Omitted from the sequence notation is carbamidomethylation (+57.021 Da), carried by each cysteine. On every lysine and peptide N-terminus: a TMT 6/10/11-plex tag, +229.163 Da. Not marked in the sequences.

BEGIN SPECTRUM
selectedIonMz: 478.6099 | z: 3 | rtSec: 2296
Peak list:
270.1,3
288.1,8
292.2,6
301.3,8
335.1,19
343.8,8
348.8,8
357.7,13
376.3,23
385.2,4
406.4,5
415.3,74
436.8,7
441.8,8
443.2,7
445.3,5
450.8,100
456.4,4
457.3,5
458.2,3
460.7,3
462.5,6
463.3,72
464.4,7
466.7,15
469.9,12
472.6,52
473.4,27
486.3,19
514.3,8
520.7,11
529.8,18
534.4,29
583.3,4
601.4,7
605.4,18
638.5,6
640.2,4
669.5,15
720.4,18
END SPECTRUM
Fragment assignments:
ion	m/z
y1 +K	376.3
y2 +S	463.3
y3 +A	534.4
y4 +A	605.4
y5 +D	720.4
y7^2+ +SL	460.7
b2 +FH	514.3
b3 +S	601.4
b3^2+	301.3
b4^2+ +L	357.7
b5^2+ +D	415.3
b6^2+ +A	450.8
y2-H2O	445.3
b3-H2O	583.3
b4-H2O^2+	348.8
a2 or b7^2+	486.3
b8^2+ or y8^2+	529.8
prec-H2O^3+	472.6
y2 iso1	464.4
Shortlist:
1. FHSLDAASK: 0.99
Mods: only the fixed ones | Molecular formula: C59[13C]8H106N14[15N]2O18 | Calculated monoisotopic mass: 1432.8080 Da | Precursor error: -0.1 ppm | Backbone bonds with an ion: 7 of 8 | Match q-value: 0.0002 | Protein: Centrosome-associated protein ALMS1 (ALMS1, Q8TCU4) | Protein's organism: Homo sapiens | Order not shown by the fragments: F1-H2

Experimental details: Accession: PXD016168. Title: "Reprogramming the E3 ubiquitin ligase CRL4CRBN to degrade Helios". Sample: Homo sapiens. Sample details: run type: fraction series; strain: Jurkat; material: cells; health: T-cell acute lymphoblastic leukemia cell line; time: 4 hours; tmt channels: vehicle (DMSO) x3, ALV1 1 µM, ALV2 1 µM; fraction: 9. The peptides come from proteins digested with trypsin. The instrument was Orbitrap Fusion Lumos, and the fragmentation method was CID. MS2 resolution: low (0.5 m/z tolerance).